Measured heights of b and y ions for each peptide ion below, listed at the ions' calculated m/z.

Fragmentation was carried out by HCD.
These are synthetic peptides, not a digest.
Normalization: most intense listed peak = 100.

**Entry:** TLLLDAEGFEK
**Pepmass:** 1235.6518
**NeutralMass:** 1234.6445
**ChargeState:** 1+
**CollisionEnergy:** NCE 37
Product m/z    intensity      assignment
============================================
147.113        24             y1
215.139        100            b2
276.155        31             y2
328.223        70             b3
423.224        20             y3
480.245        89             y4
556.334        10             b5
609.288        35             y5
680.325        50             y6
795.352        32             y7

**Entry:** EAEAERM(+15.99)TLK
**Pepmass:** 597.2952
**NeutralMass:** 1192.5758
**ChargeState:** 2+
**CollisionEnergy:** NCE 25
Product m/z    intensity      assignment
============================================
147.113        93             y1
201.087        29             b2
260.197        14             y2
330.130        14             b3
432.734        36             y7 2+
467.700        36             b8 2+
497.255        43             y8 2+
532.774        64             y9 2+
664.381        14             y5
793.424        14             y6
864.461        14             y7
934.393        36             b8
1047.478       100            b9

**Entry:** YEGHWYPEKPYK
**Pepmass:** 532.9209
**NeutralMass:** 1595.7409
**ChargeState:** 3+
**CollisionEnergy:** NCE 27
Product m/z    intensity      assignment
============================================
147.113        37             y1
293.113        33             b2
310.176        4              y2
337.140        6              b5 2+
381.213        46             y6 2+
407.229        38             y3
418.672        8              b6 2+
462.745        8              y7 2+
487.194        14             b4
535.324        13             y4
555.785        6              y8 2+
624.314        17             y9 2+
652.825        100            y10 2+
664.366        11             y5
673.273        27             b5
717.346        55             y11 2+
761.419        84             y6
836.336        27             b6
924.483        17             y7
1062.432       6              b8
1110.562       12             y8
1190.526       4              b9

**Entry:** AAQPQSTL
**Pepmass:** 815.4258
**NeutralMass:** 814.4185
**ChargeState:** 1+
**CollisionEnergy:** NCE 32
Product m/z    intensity      assignment
============================================
143.081        5              b2
271.140        11             b3
368.193        3              b4
448.240        5              y4
496.251        4              b5
545.293        100            y5
583.283        3              b6
673.352        3              y6
684.331        3              b7

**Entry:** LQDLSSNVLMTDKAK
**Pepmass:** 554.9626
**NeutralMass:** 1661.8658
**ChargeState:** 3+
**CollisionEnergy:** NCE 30
Product m/z    intensity      assignment
============================================
147.113        10             y1
218.150        9              y2
242.150        45             b2
346.245        18             y3
347.184        7              y6 2+
357.177        23             b3
403.726        10             y7 2+
453.260        1              y8 2+
461.272        10             y4
470.261        6              b4
510.281        4              y9 2+
553.797        12             y10 2+
557.293        6              b5
562.320        50             y5
597.313        41             y11 2+
644.325        2              b6
653.855        18             y12 2+
693.360        100            y6
711.369        85             y13 2+
758.368        25             b7
775.398        24             y14 2+
806.444        84             y7
857.436        17             b8
905.512        16             y8
1019.555       9              y9
1106.587       14             y10
1193.620       14             y11

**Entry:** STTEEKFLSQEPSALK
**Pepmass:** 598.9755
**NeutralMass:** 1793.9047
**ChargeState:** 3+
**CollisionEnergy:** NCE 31
Product m/z    intensity      assignment
============================================
147.113        21             y1
189.087        38             b2
258.163        10             y5 2+
260.197        15             y2
331.234        8              y3
386.714        2              y7 2+
418.266        8              y4
419.177        2              b4
430.230        2              y8 2+
468.737        1              b8 2+
515.319        100            y5
548.220        3              b5
624.353        16             y11 2+
644.361        29             y6
676.315        3              b6
688.875        17             y12 2+
753.396        10             y13 2+
772.420        17             y7
803.920        39             y14 2+
823.383        14             b7
854.444        1              y15 2+
859.452        53             y8
936.467        5              b8
972.536        21             y9
1023.499       1              b9
1119.604       20             y10
1247.699       3              y11
1376.742       1              y12

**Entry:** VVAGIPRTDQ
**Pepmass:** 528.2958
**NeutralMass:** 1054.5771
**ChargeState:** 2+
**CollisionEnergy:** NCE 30
Product m/z    intensity      assignment
============================================
147.076        17             y1
199.144        46             b2
262.103        3              y2
270.181        7              b3
308.656        2              y5 2+
327.203        13             b4
429.227        1              y8 2+
440.287        3              b5
616.305        70             y5
729.389        5              y6
786.410        23             y7
857.448        100            y8
909.515        2              b9
956.516        4              y9

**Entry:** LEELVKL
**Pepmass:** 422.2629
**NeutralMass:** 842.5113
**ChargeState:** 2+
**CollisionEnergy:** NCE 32
Product m/z    intensity      assignment
============================================
132.102        32             y1
243.134        82             b2
260.197        100            y2
359.265        29             y3
372.177        53             b3
472.349        11             y4
485.261        5              b4
601.392        35             y5
712.424        12             b6
730.435        29             y6

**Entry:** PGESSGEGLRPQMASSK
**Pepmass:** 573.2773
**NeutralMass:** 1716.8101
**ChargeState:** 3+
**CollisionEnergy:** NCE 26
Product m/z    intensity      assignment
============================================
155.081        17             b2
284.124        17             b3
537.790        8              y10 2+
630.822        17             y12 2+
674.338        17             y13 2+
717.854        42             y14 2+
782.375        33             y15 2+
810.886        100            y16 2+